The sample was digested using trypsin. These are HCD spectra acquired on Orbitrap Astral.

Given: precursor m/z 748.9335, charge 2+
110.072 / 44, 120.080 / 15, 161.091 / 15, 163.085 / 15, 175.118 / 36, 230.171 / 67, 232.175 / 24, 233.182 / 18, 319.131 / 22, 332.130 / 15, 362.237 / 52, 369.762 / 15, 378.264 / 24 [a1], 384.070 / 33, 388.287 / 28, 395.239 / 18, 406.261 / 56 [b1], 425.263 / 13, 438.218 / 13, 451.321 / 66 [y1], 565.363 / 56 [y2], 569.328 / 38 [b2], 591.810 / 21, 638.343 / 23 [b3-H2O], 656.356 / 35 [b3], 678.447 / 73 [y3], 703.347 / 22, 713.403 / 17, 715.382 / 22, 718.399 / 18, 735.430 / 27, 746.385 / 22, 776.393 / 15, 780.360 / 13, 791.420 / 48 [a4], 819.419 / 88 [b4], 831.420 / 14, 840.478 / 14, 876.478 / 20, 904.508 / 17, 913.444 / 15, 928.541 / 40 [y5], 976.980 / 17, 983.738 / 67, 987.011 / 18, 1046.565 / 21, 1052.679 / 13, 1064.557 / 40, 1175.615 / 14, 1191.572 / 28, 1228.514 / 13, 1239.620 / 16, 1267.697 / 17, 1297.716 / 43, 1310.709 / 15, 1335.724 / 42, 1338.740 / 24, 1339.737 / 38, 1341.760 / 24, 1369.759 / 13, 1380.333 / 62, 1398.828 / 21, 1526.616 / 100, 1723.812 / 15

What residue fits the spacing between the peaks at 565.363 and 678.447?
With a residue mass of 113.084, leucine or isoleucine (L/I) matches the gap of 113.084.

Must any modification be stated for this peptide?
Yes. Reportable: a TMTpro tag on the N-terminus and a TMTpro tag on K7.

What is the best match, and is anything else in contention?
(+304.21)-TYSYLNK(+304.21), probability 0.99

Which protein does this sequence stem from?
NPC intracellular cholesterol transporter 2 (NPC2, P61916), residues 106 to 112.

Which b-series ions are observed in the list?
b1, b2, b3 and b4.